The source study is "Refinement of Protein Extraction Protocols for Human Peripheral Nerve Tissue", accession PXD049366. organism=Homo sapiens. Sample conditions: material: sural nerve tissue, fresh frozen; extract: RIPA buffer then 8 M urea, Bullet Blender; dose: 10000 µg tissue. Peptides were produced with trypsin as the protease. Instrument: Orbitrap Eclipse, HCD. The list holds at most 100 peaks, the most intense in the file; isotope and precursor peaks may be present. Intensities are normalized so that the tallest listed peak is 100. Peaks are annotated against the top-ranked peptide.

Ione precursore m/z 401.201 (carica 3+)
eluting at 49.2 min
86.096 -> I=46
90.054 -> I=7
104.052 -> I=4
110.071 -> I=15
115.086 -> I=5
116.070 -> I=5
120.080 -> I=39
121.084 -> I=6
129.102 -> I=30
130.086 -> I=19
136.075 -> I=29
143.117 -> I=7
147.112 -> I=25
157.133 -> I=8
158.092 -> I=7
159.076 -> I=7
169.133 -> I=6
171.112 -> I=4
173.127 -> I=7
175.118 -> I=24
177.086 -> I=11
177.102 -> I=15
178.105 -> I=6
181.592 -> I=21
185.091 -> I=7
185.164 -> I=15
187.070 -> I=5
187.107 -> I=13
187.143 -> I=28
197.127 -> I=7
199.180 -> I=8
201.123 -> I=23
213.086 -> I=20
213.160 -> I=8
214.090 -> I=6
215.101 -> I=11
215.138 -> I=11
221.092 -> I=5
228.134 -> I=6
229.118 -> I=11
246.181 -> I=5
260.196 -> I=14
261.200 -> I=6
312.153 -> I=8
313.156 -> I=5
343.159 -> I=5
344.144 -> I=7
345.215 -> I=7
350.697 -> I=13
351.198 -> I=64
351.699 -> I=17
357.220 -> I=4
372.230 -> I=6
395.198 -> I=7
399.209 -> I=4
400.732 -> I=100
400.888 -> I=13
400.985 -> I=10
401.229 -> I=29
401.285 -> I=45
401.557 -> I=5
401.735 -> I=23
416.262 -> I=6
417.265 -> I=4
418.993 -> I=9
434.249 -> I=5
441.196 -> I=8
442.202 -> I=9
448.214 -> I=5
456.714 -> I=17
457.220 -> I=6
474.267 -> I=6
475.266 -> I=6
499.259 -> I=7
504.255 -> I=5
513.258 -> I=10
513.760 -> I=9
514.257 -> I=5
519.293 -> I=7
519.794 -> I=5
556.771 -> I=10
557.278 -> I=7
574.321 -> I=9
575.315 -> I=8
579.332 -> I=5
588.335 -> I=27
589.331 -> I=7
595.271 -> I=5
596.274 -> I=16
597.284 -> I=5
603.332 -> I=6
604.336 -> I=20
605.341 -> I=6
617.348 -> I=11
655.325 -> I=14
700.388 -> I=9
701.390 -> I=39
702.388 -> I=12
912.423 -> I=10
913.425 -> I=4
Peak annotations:
| m/z | ion |
|---|---|
| 90.054 | y(1) |
| 177.086 | y(2) |
| 395.198 | b(3) |
| 579.332 | b(5) |
| 399.209 | b(7) 2+ |
| 912.423 | b(8) |
| 456.714 | b(8) 2+ |
| 513.258 | b(9) 2+ |
| 556.771 | b(10) 2+ |
| 159.076 | y(2)-H2O |
| 504.255 | b(9)-H2O 2+ |
| 86.096 | immonium L/I |
| 104.052 | immonium M |
| 110.071 | immonium H |
| 457.220 | b(8) 2+ iso1 |
| 513.760 | b(9) 2+ iso1 |
| 514.257 | b(9) 2+ iso2 |
| 557.278 | b(10) 2+ iso1 |
| 913.425 | b(8) iso1 |
First choice: KHEALMSDLSA (0.70)